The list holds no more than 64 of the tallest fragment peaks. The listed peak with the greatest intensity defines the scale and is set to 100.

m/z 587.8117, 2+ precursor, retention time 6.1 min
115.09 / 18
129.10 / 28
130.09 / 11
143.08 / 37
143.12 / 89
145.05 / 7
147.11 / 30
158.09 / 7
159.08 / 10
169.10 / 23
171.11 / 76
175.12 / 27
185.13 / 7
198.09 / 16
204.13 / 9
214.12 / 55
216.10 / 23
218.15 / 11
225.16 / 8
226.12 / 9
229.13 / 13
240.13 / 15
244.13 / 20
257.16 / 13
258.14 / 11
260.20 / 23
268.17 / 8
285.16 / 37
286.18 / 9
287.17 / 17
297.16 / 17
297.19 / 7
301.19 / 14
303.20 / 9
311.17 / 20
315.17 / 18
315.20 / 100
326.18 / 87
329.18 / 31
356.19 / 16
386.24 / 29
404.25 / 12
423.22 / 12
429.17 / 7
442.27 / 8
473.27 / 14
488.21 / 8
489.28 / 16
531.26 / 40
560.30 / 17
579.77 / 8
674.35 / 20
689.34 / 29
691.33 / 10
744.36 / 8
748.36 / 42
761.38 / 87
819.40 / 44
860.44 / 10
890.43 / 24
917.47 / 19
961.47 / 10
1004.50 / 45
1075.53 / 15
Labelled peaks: 129.10 [y1-H2O], 130.09 [y1-NH3], 143.12 [a2], 147.11 [y1], 159.08 [internal AS], 169.10 [internal AP], 171.11 [b2], 198.09 [internal ASG-H2O], 216.10 [internal ASG], 218.15 [y2], 226.12 [internal SGV-H2O], 240.13 [b3-H2O], 244.13 [internal SGV], 258.14 [b3], 287.17 [a4], 297.16 [b4-H2O], 297.19 [y3-H2O], 315.17 [b4], 315.20 [y3], 386.24 [y4], 473.27 [y5], 560.30 [y6], 674.35 [y7], 744.36 [y8-NH3], 761.38 [y8], 860.44 [y9], 917.47 [y10], 1004.50 [y11], 1075.53 [y12]
Putative IDs:
1. VASGVSNSSAPAK: 0.90
PTMs: none | Elemental formula: C48H83N15O19 | Mass error: +8.4 ppm | Explained intensity: 52% | Bonds covered: 12 of 12 | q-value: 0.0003 | Source protein: Radial spoke protein 11 (PF25, Q27YU3) | Residues: 51-63 | Species: Chlamydomonas reinhardtii | Order not shown by the fragments: none

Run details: Origin (species): Chlamydomonas reinhardtii. The proteins were cleaved with trypsin. Fragment spectra were generated by HCD and measured on Q Exactive HF.